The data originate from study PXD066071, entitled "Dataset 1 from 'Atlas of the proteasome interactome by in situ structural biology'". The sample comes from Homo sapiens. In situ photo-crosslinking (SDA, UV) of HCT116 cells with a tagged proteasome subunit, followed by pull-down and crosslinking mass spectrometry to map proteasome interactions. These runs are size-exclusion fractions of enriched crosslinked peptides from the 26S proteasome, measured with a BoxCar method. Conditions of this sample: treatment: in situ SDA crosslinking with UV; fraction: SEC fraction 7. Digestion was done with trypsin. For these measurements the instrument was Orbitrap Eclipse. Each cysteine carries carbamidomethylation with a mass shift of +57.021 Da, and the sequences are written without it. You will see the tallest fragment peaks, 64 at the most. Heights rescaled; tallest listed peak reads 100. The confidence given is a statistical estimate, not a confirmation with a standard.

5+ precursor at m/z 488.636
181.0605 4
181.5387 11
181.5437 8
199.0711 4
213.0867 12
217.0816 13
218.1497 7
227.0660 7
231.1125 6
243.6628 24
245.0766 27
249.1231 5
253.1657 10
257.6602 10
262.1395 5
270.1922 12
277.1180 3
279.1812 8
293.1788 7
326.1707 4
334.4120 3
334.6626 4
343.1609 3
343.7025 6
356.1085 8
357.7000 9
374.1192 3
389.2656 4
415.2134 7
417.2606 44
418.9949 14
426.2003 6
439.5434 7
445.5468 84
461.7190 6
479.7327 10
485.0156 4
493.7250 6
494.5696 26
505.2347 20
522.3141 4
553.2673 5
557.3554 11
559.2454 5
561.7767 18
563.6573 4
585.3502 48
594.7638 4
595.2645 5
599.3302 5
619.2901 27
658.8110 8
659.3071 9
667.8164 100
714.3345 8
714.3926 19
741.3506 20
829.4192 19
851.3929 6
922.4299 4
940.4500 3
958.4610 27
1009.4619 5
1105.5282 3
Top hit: LRFPAEDEFPDLSAHNNHMAK [almost certain, 99%]
Mods: none
Calculated monoisotopic mass: 2438.1437 Da
Intensity explained: 83%
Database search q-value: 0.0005
Organism: Homo sapiens
Stretches of unproven order: L1-R2, N16-M19, A20-K21
Peak assignments: y12++ at 667.8164; y12+++ at 445.5468; b5 at 585.3502; b3 at 417.2606; internal ED at 245.0766; y11++ at 619.2901; b8 at 958.4610; y13+++ at 494.5696; y9++ at 505.2347; y13++ at 741.3506; b6 at 714.3926; b7 at 829.4192; y10++ at 561.7767; internal ED-CO at 217.0816; internal PD at 213.0867; b2 at 270.1922; a5 at 557.3554; b2-NH3 at 253.1657; b4++ at 257.6602; b8++ at 479.7327; b6++ at 357.7000; b11++ at 659.3071; y6 at 714.3345; y12-H2O++ at 658.8110; internal EDE-H2O at 356.1085; b5++ at 293.1788; b7++ at 415.2134; y2 at 218.1497; internal ED-H2O at 227.0660; y7 at 851.3929; y7++ at 426.2003; y8++ at 461.7190; y9 at 1009.4619; internal EF-CO at 249.1231; b9++ at 553.2673; a3 at 389.2656; internal PDL at 326.1707; y8 at 922.4299; b8-H2O at 940.4500; internal EDE at 374.1192; b9 at 1105.5282; internal EF at 277.1180